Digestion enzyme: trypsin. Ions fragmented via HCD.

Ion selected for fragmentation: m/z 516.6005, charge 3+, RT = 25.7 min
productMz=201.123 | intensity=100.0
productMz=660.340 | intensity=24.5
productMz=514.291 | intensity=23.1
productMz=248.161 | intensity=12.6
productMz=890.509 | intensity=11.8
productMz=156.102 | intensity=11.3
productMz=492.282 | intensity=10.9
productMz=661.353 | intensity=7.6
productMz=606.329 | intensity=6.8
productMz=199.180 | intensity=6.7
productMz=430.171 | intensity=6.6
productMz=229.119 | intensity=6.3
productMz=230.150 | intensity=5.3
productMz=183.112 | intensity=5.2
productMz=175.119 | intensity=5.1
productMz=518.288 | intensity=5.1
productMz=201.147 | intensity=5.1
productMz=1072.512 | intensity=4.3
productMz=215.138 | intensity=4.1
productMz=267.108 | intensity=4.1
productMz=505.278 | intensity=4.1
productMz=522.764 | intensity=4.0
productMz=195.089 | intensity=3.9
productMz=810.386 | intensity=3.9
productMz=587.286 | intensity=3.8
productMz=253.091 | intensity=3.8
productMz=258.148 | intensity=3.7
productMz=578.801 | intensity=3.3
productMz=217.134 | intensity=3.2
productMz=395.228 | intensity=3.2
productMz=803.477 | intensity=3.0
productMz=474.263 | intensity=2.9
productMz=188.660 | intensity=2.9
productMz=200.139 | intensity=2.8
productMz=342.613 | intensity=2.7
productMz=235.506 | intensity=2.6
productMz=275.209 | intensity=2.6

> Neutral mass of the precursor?
Neutral mass = 3 × (m/z − 1.00728) = 1546.780 Da.

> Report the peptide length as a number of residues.
Number of residues: 13.

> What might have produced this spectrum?
DIYEHGVKNPFTK
Conf.: near certain

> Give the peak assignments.
* 248.161 = y2
* 395.228 = y3
* 492.282 = y4
* 606.329 = y5
* 890.509 = y8
* 514.291 = y9++
* 660.340 = y11++
* 229.119 = b2
* 230.150 = y2-H2O
* 505.278 = y9-H2O++
* 201.123 = a2
* 195.089 = int HG
* 267.108 = int EH
* 430.171 = int YEH

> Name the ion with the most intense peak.
The peak at m/z 201.123 belongs to a2, i.e. the first 2 residues (DI), charge 1+, minus CO.

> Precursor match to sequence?
Computed m/z 516.5999, giving +1.1 ppm error.